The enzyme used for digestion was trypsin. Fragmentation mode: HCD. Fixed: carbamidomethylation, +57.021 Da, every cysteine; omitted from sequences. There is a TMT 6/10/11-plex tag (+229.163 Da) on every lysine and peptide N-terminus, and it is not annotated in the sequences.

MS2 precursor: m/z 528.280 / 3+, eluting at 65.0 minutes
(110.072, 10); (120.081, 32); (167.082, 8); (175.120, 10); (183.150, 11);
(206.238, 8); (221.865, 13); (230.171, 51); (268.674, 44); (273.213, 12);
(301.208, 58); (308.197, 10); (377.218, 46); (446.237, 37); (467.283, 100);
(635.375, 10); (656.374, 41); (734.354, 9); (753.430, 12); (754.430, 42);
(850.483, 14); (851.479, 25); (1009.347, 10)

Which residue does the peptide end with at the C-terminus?
Arginine, i.e. R.

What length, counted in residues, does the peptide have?
The peptide has 13 residues.

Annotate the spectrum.
175.120 -> y1; 446.237 -> y4; 656.374 -> y6; 753.430 -> y7; 377.218 -> y7++; 850.483 -> y8; 301.208 -> b1; 467.283 -> b3-H3PO4; 635.375 -> b5-H3PO4; 273.213 -> a1; 308.197 -> internal-PPL; 230.171 -> cleaved tag

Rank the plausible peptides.
APS(+79.97)PAPPPLPSSR (confidence 99%)

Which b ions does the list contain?
b1.